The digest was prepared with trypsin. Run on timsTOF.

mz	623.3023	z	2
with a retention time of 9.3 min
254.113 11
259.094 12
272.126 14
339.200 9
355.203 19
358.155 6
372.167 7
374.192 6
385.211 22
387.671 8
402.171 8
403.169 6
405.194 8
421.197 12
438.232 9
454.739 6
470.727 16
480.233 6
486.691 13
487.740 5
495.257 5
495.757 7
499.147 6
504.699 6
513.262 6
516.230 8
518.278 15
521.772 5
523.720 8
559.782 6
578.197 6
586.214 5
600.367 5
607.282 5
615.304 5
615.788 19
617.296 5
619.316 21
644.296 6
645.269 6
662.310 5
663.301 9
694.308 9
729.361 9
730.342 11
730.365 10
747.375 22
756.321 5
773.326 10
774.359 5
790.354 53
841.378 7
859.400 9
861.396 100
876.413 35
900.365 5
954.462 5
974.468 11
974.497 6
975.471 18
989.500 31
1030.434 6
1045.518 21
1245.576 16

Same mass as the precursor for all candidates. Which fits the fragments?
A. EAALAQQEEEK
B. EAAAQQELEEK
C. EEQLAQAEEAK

A
b and y ions that find a matching peak: 9 for A, 6 for B and 1 for C.

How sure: 0.99
Annotation: 254.113 (b3-18); 272.126 (b3); 385.211 (b4); 405.194 (y3); 438.232 (b5-18); 487.740 (y8^2+); 516.230 (y4-18); 644.296 (y5-18); 645.269 (y5-17); 662.310 (y5); 773.326 (y6-17); 790.354 (y6); 861.396 (y7); 974.468 (y8); 1045.518 (y9)